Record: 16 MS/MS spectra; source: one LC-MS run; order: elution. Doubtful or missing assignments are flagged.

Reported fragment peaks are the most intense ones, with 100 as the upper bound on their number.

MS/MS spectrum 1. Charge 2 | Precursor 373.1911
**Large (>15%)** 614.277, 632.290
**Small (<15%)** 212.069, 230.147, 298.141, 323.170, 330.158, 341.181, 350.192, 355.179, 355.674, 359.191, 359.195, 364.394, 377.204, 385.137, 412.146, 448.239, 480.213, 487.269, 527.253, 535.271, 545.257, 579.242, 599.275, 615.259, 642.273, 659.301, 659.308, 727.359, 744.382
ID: LN[-17.0265]SAETK, moderate, 75%
Fragment matches: 632.29 y6, 614.28 y6-H2O, 448.24 y4, 359.19 y3-H2O, 377.20 y3, 535.27 y5, 385.14 int N[-17.0265]SAE, 615.26 y6-NH3, 230.15 y2-H2O, 298.14 b3, 480.21 b5-H2O, 599.28 b6

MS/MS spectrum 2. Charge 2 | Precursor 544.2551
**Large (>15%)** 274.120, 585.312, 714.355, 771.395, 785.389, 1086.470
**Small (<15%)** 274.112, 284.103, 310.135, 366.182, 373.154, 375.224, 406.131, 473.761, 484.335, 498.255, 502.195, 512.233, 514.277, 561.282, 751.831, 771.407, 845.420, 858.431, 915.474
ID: DWAEANPQR via the M+1 peak, very high, 99%
Mods: none | Bond coverage: 4 of 8 | Order not fixed by the main ion series: D1-W2, N6-R9
Fragment matches: 785.39 y7, 714.36 y6, 585.31 y5, 274.12 a2, 514.28 y4, 502.20 b4, 373.15 b3, 284.10 b2-H2O

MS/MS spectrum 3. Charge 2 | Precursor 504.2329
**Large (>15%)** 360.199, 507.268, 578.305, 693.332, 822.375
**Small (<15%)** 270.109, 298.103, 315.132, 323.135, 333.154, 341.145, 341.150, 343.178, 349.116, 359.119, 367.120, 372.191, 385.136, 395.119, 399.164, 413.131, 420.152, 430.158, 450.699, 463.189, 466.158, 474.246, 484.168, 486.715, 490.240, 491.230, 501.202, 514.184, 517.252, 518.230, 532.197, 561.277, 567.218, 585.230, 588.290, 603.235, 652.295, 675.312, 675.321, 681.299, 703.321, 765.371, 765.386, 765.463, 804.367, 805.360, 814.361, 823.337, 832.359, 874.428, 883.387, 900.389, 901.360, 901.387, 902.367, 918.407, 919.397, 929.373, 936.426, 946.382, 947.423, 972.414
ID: ANEDAFNAR, very high, 99%
Mods: none | Bond coverage: 6 of 8 | Termini: one end was not made by the enzyme | Order not fixed by the main ion series: N7-R9
Fragment matches: 693.33 y6, 578.31 y5, 822.38 y7, 507.27 y4, 360.20 y3, 413.13 b4-NH3, 298.10 b3-NH3, 919.40 y8-NH3, 804.37 y7-H2O, 936.43 y8, 430.16 b4, 490.24 y4-NH3, 484.17 b5-NH3, 333.15 int AFN, 359.12 int NED, 315.13 b3, 675.32 y6-H2O, 918.41 y8-H2O, 561.28 y5-NH3

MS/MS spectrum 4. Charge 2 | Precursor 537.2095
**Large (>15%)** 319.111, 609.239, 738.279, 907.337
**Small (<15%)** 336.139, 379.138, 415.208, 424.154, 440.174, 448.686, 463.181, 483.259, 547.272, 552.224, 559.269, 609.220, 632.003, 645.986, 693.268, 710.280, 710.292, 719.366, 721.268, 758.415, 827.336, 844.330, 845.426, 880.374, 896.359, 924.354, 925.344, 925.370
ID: DNGHQGEWM, very high, 99%
Mods: none | Bond coverage: 6 of 8 | Termini: one end was not made by the enzyme | Order not fixed by the main ion series: D1-N2, G3-H4
Fragment matches: 738.28 b7, 907.34 b8-NH3, 609.24 b6, 336.14 y2, 896.36 a8, 710.28 a7, 424.15 b4, 924.35 b8, 844.33 y7, 552.22 b5

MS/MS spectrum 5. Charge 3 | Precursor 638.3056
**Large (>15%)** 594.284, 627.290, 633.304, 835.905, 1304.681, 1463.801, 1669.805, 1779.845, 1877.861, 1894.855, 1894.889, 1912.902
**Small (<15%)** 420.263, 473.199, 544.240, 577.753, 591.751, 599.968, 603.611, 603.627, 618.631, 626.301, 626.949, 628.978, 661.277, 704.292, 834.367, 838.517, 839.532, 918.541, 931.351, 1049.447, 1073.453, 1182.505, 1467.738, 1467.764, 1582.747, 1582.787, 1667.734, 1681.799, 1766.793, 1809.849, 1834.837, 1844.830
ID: no reliable match

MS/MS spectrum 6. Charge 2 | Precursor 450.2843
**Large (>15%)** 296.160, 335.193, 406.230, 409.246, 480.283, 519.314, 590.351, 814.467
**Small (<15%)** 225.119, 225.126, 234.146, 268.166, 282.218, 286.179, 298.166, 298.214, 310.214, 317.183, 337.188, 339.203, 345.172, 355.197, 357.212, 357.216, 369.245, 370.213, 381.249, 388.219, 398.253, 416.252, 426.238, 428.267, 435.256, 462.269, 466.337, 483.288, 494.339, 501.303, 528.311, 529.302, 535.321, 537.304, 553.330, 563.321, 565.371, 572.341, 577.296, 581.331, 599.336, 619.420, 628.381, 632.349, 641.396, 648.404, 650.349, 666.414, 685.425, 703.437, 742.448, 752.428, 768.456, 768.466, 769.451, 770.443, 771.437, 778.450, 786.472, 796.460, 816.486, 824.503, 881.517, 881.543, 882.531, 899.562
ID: IT[-18.0106]LALATSK, high, 90%
Mods: dehydration on T2 | Bond coverage: 7 of 8 | Order not fixed by the main ion series: S8-K9
Fragment matches: 590.35 y6, 519.31 y5, 406.23 y4, 335.19 y3, 703.44 y7, 381.25 b4, 572.34 y6-H2O, 388.22 y4-H2O, 899.56 precursor, 501.30 y5-H2O, 786.47 y8, 565.37 b6, 685.43 y7-H2O, 234.15 y2, 666.41 b7, 268.17 int T[-18.0106]LA, 317.18 y3-H2O, 466.34 a5, 282.22 a3, 494.34 b5, 768.47 y8-H2O, 310.21 b3, 769.45 y8-NH3, 357.21 int ALAT, 648.40 b7-H2O, 298.21 int LAL

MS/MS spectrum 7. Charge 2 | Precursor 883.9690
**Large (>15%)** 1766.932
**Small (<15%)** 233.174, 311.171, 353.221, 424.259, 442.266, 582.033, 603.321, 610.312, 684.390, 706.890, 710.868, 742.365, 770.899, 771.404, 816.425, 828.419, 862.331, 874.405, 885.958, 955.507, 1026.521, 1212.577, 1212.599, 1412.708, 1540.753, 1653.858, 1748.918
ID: ILGASIDAN[+0.9840]AHEQLVSK, low, 45%; or ILGASIDANAHEQ[+0.9840]LVSK, very low, 15%
The peaks do not settle the modification site.
Fragment matches for the first candidate: 1766.93 precursor, 1540.75 y15, 1026.52 y9, 1653.86 y16, 1412.71 y13, 1212.58 y11, 442.27 b5, 424.26 b5-H2O, 771.40 y15++ isotope, 770.90 y15++, 742.37 y14++

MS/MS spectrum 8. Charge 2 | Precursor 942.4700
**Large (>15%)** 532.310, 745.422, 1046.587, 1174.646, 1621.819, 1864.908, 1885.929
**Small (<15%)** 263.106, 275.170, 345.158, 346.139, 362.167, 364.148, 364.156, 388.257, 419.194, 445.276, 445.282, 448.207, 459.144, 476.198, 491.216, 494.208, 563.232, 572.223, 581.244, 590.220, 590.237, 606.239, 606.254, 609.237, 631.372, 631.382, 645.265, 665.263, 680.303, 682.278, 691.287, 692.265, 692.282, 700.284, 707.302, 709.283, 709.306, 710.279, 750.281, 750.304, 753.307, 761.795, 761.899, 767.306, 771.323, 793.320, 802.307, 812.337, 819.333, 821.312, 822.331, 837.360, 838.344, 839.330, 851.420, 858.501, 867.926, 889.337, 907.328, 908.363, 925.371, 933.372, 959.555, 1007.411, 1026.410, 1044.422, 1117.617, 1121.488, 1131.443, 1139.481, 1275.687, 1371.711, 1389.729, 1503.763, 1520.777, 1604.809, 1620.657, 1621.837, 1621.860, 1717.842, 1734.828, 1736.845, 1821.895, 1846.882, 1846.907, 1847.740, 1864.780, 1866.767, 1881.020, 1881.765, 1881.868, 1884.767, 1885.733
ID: FN[+0.9840]TMNTGASTINVSGLGAK, high, 95%
Mods: deamidation on N2 | Bond coverage: 16 of 18 | Order not fixed by the main ion series: G17-K19
Fragment matches: 745.42 y8, 1046.59 y11, 532.31 y6, 1621.82 y17, 1174.65 y13, 838.34 b8, 1389.73 y15, 858.50 y9, 710.28 b6, 959.56 y10, 263.11 b2, 1520.78 y16, 1117.62 y12, 609.24 b5, 692.27 b6-H2O, 445.28 y5, 364.15 b3, 275.17 y3, 1275.69 y14, 821.31 b8-NH3, 767.31 b7, 1736.85 y18, 1139.48 b11, 1604.81 y17-NH3, 908.36 b9-NH3, 1026.41 b10, 388.26 y4, 346.14 b3-H2O, 1503.76 y16-NH3, 1371.71 y15-H2O, 925.37 b9, 750.28 b7-NH3, 1121.49 b11-H2O, 631.38 y7

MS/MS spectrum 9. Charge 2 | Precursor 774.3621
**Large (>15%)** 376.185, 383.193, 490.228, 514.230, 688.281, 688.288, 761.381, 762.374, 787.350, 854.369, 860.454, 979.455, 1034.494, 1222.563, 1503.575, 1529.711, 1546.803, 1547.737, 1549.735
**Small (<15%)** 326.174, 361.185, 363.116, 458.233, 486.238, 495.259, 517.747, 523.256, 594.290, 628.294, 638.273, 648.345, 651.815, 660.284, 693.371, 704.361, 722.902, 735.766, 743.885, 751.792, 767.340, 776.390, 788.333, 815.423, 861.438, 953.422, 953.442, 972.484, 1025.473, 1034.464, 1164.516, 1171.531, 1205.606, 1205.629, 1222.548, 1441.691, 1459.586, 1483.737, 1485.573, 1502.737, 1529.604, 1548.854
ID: FVEFAVSQDSDFR via the M+1 peak, low, 60%
Fragment matches: 854.37 y7, 762.37 b7-H2O, 376.19 b3, 523.26 b4, 594.29 b5, 767.34 y6, 953.44 y8, 495.26 a4, 693.37 b6, 1171.53 y10

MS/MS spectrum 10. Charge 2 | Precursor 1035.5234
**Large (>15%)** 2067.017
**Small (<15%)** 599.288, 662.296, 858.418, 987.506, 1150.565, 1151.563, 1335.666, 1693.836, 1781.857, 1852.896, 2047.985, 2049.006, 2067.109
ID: LTASSSDAALYGAFLHESAR via the M+3 peak, high, 90%
Mods: none | Bond coverage: 6 of 19 | Order not fixed by the main ion series: L1-T2, S4-D7, A8-L10, G12-L15, H16-R20
Fragment matches: 2067.02 precursor, 987.51 y9, 1852.90 y18, 1781.86 y17, 1151.56 y10 isotope, 1150.57 y10, 662.30 b7, 599.29 y5

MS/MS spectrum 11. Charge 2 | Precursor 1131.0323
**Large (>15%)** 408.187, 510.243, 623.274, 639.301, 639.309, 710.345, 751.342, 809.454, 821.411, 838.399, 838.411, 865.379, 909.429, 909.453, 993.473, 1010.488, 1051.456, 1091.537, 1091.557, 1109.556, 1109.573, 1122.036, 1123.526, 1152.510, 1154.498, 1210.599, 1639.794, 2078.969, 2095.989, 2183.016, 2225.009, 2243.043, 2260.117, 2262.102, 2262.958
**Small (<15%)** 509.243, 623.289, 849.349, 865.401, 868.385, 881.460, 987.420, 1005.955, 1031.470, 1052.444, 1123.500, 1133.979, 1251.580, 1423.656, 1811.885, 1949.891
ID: NADPQLAQATVTWNQNTNQF, very high, 99%
Mods: none | Bond coverage: 13 of 19 | Termini: one end was not made by the enzyme | Order not fixed by the main ion series: N1-L6, N18-Q19
Fragment matches: 1152.51 y9, 865.38 y7, 1109.56 b11, 710.35 b7, 2095.99 b19, 639.31 b6, 909.45 b9, 751.34 y6, 1122.04 precursor-H2O++, 838.41 b8, 623.27 y5, 1210.60 b12, 1010.49 b10, 1091.56 b11-H2O, 2078.97 b19-NH3, 408.19 y3, 993.47 b10-NH3, 1051.46 y8, 1423.66 y12, 1949.89 b18-H2O, 509.24 y4, 1251.58 y10

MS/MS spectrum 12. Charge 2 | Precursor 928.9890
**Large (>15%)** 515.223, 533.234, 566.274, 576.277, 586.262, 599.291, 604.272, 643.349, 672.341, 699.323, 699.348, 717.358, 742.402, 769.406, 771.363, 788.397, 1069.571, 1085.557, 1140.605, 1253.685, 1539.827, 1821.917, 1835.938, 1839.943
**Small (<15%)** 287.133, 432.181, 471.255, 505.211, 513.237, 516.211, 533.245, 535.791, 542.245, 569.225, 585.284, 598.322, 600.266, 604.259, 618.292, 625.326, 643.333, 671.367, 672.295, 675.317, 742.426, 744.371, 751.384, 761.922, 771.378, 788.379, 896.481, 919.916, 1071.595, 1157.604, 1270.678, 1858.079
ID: W[+31.9898]VNTAIAPMVVGDNLPK, high, 85%
Mods: dioxidation on W1 | Bond coverage: 8 of 16 | Order not fixed by the main ion series: W1-V2, P8-V10, G12-K17
Fragment matches: 1069.57 y10, 586.26 b5-H2O, 1140.61 y11, 717.36 b6, 788.40 b7, 533.23 b4, 604.27 b5, 515.22 b4-H2O, 1253.69 y12, 1539.83 y15, 699.35 b6-H2O, 742.40 y7, 771.36 b7-NH3, 576.28 a5, 643.33 y6, 625.33 y6-H2O, 516.21 b4-NH3, 287.13 int NTA, 432.18 b3

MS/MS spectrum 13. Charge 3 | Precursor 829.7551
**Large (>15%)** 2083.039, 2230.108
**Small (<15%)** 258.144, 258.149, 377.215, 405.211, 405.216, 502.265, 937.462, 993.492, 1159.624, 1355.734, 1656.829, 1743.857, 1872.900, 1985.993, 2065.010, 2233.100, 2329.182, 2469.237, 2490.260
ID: GTVFPLESDGEPVHDFASLGLTAK, high, 90%
Mods: none | Bond coverage: 9 of 23 | Termini: one end was not made by the enzyme | Order not fixed by the main ion series: G1-T2, D9-E11, P12-V13, H14-K24
Fragment matches: 2083.04 y20, 2230.11 y21, 1743.86 y17, 405.21 b4, 1656.83 y16, 2329.18 y22, 1985.99 y19, 1872.90 y18, 2065.01 y20-H2O, 258.14 b3, 993.49 y19++, 1355.73 y13, 502.27 b5, 1159.62 y11

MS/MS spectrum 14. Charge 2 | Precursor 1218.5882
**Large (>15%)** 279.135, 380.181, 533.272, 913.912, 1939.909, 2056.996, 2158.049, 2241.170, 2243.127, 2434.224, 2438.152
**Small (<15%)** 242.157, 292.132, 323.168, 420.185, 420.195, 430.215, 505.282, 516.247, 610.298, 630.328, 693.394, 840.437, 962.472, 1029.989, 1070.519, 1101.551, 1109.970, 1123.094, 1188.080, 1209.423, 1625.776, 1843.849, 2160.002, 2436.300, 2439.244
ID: QSGFLPPSFSSTSDTGFTLVTPY, high, 90%
Mods: none | Bond coverage: 7 of 22 | Termini: one end was not made by the enzyme | Order not fixed by the main ion series: Q1-F4, P7-G16, T18-V20, P22-Y23
Fragment matches: 533.27 b5, 380.18 y3, 279.14 y2, 2158.05 b21, 1939.91 b19-H2O, 2057.00 b20, 505.28 a5, 693.39 y6, 630.33 b6, 292.13 int SGF, 516.25 b5-NH3, 420.19 b4, 840.44 y7

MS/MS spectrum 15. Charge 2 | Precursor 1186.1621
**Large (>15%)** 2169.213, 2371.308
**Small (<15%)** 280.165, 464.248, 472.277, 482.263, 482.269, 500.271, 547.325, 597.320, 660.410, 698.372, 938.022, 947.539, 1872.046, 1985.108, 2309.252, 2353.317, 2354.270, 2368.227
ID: TTPSIPTPIQFLQTWLPGFVK, high, 90%
Mods: none | Bond coverage: 8 of 20 | Termini: one end was not made by the enzyme | Order not fixed by the main ion series: P3-S4, P8-Q13, T14-W15, P17-K21
Fragment matches: 2371.31 precursor, 2169.21 y19, 1872.05 y16, 482.26 b5-H2O, 547.33 y5, 500.27 b5, 698.37 b7, 660.41 y6, 1985.11 y17, 472.28 a5, 597.32 b6, 947.54 y8

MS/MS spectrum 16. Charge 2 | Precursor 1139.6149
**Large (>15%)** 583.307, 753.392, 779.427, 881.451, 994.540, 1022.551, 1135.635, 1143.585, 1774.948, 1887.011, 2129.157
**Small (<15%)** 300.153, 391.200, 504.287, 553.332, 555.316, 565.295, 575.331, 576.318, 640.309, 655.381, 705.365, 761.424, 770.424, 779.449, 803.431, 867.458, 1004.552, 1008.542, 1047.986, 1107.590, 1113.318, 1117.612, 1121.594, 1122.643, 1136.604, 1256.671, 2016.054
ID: GSPIDLPVSGVIPGWVEALQLM, high, 90%
Mods: none | Bond coverage: 9 of 21 | Termini: one end was not made by the enzyme | Order not fixed by the main ion series: G1-L6, P7-V8, S9-V11, P13-W15, V16-A18
Fragment matches: 1143.59 y10, 1135.64 b12, 583.31 b6, 1022.55 b11, 2129.16 b21, 779.43 b8, 1774.95 b18, 391.20 y3, 640.31 int PGWVEA, 1256.67 y11, 555.32 a6, 553.33 int PVSGVI, 565.30 b6-H2O, 2016.05 b20, 300.15 int VEA, 803.43 y7, 1004.55 b11-H2O, 1117.61 b12-H2O, 761.42 b8-H2O, 504.29 y4

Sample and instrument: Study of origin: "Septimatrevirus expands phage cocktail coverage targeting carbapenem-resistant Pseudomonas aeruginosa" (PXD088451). Septimatrevirus and Pbunavirus phages were isolated and characterized for host range against carbapenem-resistant Pseudomonas aeruginosa, cytotoxicity and cocktail stability. Proteomics was used to characterize a purified phage preparation (virion proteins); a single run is deposited. The digestion used trypsin. Acquired on timsTOF HT.